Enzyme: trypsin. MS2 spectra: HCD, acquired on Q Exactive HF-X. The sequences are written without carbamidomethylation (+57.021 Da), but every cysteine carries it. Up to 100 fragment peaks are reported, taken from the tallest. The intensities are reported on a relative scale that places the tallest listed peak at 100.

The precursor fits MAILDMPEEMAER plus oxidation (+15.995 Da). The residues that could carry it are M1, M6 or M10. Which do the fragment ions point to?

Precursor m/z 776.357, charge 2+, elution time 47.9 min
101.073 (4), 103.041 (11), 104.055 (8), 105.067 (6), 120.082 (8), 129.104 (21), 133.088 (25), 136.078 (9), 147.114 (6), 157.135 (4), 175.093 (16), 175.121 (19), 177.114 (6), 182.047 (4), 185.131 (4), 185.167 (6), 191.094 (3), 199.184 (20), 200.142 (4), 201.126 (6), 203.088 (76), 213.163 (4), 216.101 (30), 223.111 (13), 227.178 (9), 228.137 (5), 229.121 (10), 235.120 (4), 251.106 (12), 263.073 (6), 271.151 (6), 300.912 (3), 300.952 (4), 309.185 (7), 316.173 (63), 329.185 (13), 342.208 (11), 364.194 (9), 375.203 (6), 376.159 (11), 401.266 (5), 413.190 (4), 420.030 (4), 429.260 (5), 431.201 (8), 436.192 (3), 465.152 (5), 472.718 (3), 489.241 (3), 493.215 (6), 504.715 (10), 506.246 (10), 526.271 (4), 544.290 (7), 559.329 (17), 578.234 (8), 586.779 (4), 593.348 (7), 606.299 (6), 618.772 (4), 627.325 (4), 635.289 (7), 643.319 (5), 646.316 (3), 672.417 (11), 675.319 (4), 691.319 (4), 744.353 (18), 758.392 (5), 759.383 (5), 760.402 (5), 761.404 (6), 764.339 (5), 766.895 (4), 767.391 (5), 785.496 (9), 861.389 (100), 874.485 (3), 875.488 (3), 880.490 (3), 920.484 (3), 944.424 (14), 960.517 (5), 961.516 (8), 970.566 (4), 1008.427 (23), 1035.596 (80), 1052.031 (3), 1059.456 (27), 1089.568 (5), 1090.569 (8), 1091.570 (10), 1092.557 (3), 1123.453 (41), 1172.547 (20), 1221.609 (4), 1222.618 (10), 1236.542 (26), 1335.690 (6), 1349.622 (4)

The modification is placed on M6, which gives MAILDM[Oxidation]PEEMAER. On the basis of y7++ at 431.201, y4 at 506.246 and y7 at 861.389, the site that fits is M6, not M10. Supporting ion data: b2 at 203.088, b3 at 316.173 and y9 at 1123.453. Fit: M6, not M1.

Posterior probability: 99%
Assignments: 104.06 immonium M, 175.09 a2, 175.12 y1, 203.09 b2, 316.17 b3, 342.21 internal ILD, 375.20 y3, 376.16 internal LDM[Oxidation], 401.27 a4, 429.26 b4, 431.20 y7++, 472.72 y8-CH4SO++, 489.24 internal ILDM[Oxidation], 504.72 y8++, 506.25 y4, 526.27 b5-H2O, 544.29 b5, 586.78 y10-CH4SO++, 618.77 y10++, 627.33 b6-CH4SO, 635.29 y5, 643.32 y11-CH4SO++, 675.32 y11++, 691.32 b6, 744.35 prec-CH4SO++, 764.34 y6, 861.39 y7, 944.42 y8-CH4SO, 1008.43 y8, 1059.46 y9-CH4SO, 1123.45 y9, 1172.55 y10-CH4SO, 1236.54 y10, 1349.62 y11
Probably mixed in: SQLMESITNEQLR [z=2] - 216.10 b2, 329.19 b3, 760.40 y6, 960.52 y8, 1089.57 y9